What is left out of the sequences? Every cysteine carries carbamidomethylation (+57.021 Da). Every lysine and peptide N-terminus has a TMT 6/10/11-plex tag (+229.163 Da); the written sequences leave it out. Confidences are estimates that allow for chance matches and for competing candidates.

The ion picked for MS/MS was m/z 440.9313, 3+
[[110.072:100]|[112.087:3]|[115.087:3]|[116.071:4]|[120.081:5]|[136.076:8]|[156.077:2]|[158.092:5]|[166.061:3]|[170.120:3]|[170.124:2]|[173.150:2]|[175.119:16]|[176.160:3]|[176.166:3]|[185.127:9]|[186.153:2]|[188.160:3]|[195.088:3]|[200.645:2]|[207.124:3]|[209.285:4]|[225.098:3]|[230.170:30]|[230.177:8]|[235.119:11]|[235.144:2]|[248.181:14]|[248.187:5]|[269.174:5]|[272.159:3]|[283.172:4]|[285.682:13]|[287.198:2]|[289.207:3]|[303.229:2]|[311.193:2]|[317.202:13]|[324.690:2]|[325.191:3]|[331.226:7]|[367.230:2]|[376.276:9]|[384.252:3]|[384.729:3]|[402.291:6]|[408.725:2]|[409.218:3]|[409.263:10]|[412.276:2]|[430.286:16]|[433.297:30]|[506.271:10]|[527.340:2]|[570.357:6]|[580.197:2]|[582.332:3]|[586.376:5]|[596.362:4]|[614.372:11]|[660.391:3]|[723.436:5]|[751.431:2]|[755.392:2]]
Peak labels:
376.276	y1 +K
433.297	y2 +G
570.357	y3 +H
285.682	y3++
317.202	b1 +S
430.286	b2 +L
527.340	b3 +P
614.372	b4 +S
751.431	b5 +H
412.276	b2-H2O
596.362	b4-H2O
289.207	a1
402.291	a2
586.376	a4
723.436	a5
195.088	internal HG
225.098	internal SH
110.072	H immonium
230.170	whole tag
Plausible peptides:
1) SLPSHHGK, 99%
Chemical formula: C53[13C]8H99N15[15N]2O15 | Theoretical neutral mass: 1319.7716 Da | Error: +0.4 ppm | Bond coverage: 7 of 7 | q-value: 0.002 | Protein match: Histone-lysine N-methyltransferase 2B (KMT2B, Q9UMN6) | Position in protein: 952-959 | Species: Homo sapiens | Measured neutral mass: 1319.772 Da

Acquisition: organism=Homo sapiens. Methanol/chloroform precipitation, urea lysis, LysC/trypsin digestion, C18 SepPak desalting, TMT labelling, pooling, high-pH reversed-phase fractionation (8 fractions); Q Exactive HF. Sample conditions: run type: fraction series; material: cells; fraction: 8. The digestion used trypsin. The mass spectrometer used was Q Exactive HF, with HCD as the fragmentation method.